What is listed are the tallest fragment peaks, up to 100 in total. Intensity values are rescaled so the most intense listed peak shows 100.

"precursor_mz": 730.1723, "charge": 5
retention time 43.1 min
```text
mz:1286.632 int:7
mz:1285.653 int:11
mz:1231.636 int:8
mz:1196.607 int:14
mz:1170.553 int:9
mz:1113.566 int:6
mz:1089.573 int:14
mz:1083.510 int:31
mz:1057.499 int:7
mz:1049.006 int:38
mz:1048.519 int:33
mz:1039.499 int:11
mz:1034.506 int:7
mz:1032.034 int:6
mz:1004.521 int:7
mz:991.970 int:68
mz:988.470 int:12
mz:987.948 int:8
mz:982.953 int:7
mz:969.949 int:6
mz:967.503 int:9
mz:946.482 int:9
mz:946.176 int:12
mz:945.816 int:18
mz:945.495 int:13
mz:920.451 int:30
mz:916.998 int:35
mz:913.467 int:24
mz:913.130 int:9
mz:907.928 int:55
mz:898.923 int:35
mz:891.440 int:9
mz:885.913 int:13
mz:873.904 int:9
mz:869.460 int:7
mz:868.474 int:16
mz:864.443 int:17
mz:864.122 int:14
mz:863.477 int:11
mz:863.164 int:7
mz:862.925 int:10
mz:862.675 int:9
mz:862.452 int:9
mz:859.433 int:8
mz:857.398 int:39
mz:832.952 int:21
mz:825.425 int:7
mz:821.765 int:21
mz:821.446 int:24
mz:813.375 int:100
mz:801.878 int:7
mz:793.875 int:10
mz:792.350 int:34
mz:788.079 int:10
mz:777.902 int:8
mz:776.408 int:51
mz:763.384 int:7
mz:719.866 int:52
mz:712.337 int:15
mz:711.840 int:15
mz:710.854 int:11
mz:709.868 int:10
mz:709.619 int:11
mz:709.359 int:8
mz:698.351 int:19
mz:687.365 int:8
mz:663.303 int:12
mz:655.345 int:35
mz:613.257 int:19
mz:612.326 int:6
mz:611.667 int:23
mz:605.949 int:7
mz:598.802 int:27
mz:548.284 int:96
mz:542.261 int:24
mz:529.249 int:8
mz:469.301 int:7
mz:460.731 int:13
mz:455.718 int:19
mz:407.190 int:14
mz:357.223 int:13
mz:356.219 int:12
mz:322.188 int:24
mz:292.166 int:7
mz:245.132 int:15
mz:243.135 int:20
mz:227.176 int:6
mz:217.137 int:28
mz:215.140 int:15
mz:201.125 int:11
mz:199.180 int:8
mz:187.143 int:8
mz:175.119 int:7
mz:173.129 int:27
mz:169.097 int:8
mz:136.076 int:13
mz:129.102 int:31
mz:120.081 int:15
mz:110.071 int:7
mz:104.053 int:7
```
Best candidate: TVRPEDDPFVEHYQTPAILEILYKEDPEFR, 99%
PTMs: none
Elemental formula: C167H248N40O52
Calculated mass: 3645.7991 Da
Error: +7.1 ppm
Intensity explained: 71%
Identified fragments: {"b7": 813.375, "y4": 548.284, "b17++": 991.970, "b15++": 907.928, "y11++": 719.866, "y12++": 776.408, "b14++": 857.398, "b15-H2O++": 898.923, "y15++": 916.998, "y10++": 655.345, "y6": 792.350, "b18++": 1048.519, "y8": 1083.510, "y7": 920.451, "a2": 173.129, "y9++": 598.802, "y8++": 542.261, "y22+++ iso1": 913.467, "y2": 322.188, "y15+++": 611.667, "y13++": 832.952, "int(LE)": 243.135, "b6": 698.351, "b8++": 455.718, "y14++": 868.474, "b12++ iso1": 712.337, "imm F": 120.081, "int(PF)": 245.132, "b12++": 711.840, "int(LE-CO)": 215.140, "y21+++": 864.122, "b7++": 407.190, "y9": 1196.607, "y23+++": 945.495, "y7++": 460.731, "imm Y": 136.076, "b3": 357.223, "y5": 663.303, "int(ILE)": 356.219, "b2": 201.125, "y11-H2O++": 710.854, "b9-H2O": 1039.499, "y19+++": 788.079, "y16++": 967.503, "y22+++": 913.130, "b9++": 529.249, "int(IL-CO)": 199.180, "int(PA)": 169.097, "b9": 1057.499, "y1": 175.119, "b5++": 292.166, "imm H": 110.071, "int(ILEI)": 469.301, "b17-H2O++": 982.953, "int(IL)": 227.176}

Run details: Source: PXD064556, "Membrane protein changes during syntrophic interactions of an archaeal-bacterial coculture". Species in the dataset: Nitratidesulfovibrio vulgaris str. Hildenborough and Methanococcus maripaludis S2. Sample details: treatment: monoculture; material: whole cells; medium: CCMA medium, anaerobic, 37 °C; time: stationary phase. Proteolysis: trypsin. MS/MS on Orbitrap Exploris 480, fragmentation by HCD.